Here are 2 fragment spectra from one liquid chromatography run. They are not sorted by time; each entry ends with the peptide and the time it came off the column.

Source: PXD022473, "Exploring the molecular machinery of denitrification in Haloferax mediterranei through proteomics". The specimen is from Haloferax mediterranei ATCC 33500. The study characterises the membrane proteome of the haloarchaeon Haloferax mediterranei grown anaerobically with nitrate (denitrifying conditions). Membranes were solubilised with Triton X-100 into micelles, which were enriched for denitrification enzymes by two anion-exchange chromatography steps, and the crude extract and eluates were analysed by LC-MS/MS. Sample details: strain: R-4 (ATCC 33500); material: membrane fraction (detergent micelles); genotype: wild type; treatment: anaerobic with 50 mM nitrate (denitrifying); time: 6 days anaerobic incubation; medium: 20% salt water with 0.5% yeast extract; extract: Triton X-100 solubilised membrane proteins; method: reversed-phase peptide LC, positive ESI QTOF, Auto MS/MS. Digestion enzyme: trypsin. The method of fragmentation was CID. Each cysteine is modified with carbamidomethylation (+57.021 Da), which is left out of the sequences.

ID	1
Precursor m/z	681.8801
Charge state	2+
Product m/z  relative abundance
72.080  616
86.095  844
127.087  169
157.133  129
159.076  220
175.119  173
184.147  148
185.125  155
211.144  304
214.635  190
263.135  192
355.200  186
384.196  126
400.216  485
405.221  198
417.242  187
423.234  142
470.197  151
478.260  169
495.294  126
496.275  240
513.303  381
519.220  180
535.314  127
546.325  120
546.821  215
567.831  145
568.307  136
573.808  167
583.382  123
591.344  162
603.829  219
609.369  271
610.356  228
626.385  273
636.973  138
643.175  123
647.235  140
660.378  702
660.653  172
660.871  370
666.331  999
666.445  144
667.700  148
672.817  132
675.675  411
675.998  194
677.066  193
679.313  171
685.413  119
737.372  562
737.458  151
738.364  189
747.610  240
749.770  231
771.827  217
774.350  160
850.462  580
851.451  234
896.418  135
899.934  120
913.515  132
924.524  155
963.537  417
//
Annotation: 86.095 is imm L/I, 175.119 is y(1), 400.216 is b(3), 405.221 is y(3)-H2O, 423.234 is y(3), 495.294 is b(4)-H2O, 496.275 is b(4)-NH3, 513.303 is b(4), 546.325 is y(9)++, 603.829 is y(10)++, 626.385 is b(5), 666.331 is y(5), 737.372 is y(6), 850.462 is y(7), 963.537 is y(8)
Proposed sequence: [+43.0058]-LDKLLAGWTFR
Confidence: fairly high, 85%
tR = 90.9 min

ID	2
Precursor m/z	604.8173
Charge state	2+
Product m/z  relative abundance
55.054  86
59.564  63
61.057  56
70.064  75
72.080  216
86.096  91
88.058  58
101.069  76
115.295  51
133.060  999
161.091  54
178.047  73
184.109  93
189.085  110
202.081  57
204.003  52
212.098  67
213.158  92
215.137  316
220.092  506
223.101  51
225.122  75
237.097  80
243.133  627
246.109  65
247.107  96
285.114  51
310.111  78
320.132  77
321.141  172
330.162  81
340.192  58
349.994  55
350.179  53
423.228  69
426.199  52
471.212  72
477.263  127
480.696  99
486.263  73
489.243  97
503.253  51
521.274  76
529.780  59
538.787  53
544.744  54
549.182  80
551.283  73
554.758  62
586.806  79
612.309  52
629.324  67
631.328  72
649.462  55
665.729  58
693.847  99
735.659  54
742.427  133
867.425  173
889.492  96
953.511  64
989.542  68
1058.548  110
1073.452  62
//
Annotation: 70.064 is imm P, 72.080 is imm V, 86.096 is imm L/I, 133.060 is y(1), 161.091 is internal-TS-CO, 189.085 is internal-TS, 202.081 is y(2)-H2O, 213.158 is internal-LV, 215.137 is a(2), 220.092 is y(2), 225.122 is b(2)-H2O, 243.133 is b(2), 321.141 is y(3), 486.263 is b(9)-H2O++, 529.780 is b(10)-H2O++, 538.787 is b(10)++, 742.427 is b(7)-H2O, 867.425 is y(8), 989.542 is b(9), 1058.548 is b(10)-H2O
Proposed sequence: ELVPHALQTSN
Confidence: high, 99%
tR = 44.4 min